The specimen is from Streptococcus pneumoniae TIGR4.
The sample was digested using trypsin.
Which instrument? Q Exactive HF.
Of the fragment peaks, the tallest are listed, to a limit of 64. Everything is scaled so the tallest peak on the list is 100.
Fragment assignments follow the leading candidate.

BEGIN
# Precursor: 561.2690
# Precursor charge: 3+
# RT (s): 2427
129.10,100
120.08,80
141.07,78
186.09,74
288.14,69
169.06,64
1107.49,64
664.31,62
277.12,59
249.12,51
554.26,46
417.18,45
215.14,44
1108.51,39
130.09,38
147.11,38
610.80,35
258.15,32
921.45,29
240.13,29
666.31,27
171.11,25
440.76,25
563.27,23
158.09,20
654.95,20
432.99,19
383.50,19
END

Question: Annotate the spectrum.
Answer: y1 at 147.11, y5 at 563.27, y6 at 664.31, y8 at 921.45, y10²⁺ at 554.26, y11²⁺ at 610.80, b2 at 186.09, y1-H2O at 129.10, y1-NH3 at 130.09, y2-H2O at 258.15, y12-H2O²⁺ at 666.31, b2-NH3 at 169.06, a2 at 158.09, int(IG) at 171.11, int(FE-CO) at 249.12, int(FE) at 277.12, imm F at 120.08

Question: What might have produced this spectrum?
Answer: ANFEIGEEKTEASEK
Estimated probability: 99%